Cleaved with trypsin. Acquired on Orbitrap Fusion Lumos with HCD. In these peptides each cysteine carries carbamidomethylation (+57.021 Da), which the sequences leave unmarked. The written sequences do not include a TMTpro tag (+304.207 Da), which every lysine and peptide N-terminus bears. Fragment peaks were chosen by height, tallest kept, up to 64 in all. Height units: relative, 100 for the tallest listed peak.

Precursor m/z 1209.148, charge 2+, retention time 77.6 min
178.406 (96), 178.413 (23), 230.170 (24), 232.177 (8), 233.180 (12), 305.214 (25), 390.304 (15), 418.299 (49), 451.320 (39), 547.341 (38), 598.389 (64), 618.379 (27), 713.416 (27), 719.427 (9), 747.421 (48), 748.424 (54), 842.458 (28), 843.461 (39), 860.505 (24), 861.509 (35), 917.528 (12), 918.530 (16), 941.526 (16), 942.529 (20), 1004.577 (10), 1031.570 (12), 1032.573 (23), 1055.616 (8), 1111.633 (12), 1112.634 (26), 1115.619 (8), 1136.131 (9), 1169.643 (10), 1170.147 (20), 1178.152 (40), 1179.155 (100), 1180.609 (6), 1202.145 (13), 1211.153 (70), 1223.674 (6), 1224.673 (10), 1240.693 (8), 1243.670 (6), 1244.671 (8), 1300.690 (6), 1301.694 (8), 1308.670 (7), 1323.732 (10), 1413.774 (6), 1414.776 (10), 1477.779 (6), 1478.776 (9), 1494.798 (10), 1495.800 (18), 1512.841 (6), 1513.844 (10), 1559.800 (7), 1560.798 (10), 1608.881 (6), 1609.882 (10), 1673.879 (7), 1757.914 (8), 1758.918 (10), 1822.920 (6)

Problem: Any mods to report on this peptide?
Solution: Yes. To report: oxidation on M8.

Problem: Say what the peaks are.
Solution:
| m/z | ion |
|---|---|
| 451.320 | y(1) |
| 598.389 | y(2) |
| 713.416 | y(3) |
| 842.458 | y(4) |
| 941.526 | y(5) |
| 1111.633 | y(7) |
| 418.299 | b(1) |
| 547.341 | b(2) |
| 618.379 | b(3) |
| 747.421 | b(4) |
| 860.505 | b(5) |
| 917.528 | b(6) |
| 1031.570 | b(7) |
| 390.304 | a(1) |
| 719.427 | a(4) |
| 305.214 | cleaved tag |

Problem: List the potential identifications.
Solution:
- LEAELGNM(ox)QGLVEDFK (prob. 0.99)

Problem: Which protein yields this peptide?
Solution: Keratin, type II cytoskeletal 8 (KRT8, P05787), residues 161 to 176.

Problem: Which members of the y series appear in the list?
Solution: y1, y2, y3, y4, y5 and y7.

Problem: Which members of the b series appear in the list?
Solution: b1, b2, b3, b4, b5, b6 and b7.